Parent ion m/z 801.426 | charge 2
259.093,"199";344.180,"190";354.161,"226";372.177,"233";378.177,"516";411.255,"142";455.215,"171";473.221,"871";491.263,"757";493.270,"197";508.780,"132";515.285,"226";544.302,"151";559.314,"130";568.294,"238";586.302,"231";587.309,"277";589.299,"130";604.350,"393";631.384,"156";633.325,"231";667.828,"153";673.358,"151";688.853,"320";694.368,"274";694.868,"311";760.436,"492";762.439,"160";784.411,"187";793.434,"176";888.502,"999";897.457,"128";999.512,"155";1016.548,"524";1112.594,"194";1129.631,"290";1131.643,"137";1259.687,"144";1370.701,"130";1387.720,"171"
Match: TIEELQQK(+27.99)ILC(+57.02)AK 0.90
Chemical formula: C69H120N18O23S
Monoisotopic mass: 1600.8494 Da
Matched intensity: 69%
Bond coverage: 9 of 12
Neutral mass: 1600.837 Da
Peak annotations: {"888.502": "y7", "473.221": "b4", "491.263": "y4", "1016.548": "y8", "378.177": "y3", "760.436": "y6", "604.350": "y5", "694.868": "y11^2 isotope", "1129.631": "y9", "694.368": "y11^2", "568.294": "b5-H2O", "372.177": "internal IEE", "586.302": "b5", "259.093": "internal EE", "1112.594": "y9-NH3", "344.180": "b3", "455.215": "b4-H2O", "1387.720": "y11", "999.512": "y8-NH3", "508.780": "y8^2", "1370.701": "y11-NH3"}

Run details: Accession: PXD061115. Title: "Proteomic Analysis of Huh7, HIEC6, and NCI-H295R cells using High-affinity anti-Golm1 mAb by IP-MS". Sample origin: Homo sapiens. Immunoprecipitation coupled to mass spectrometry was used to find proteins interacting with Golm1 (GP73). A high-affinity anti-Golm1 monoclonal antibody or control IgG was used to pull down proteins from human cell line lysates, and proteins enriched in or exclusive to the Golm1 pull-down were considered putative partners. Experimental condition: strain: HIEC-6; treatment: control IgG pull-down; extract: immunoprecipitation. The proteins underwent trypsin digestion. Instrument used: Bruker Daltonics timsTOF series.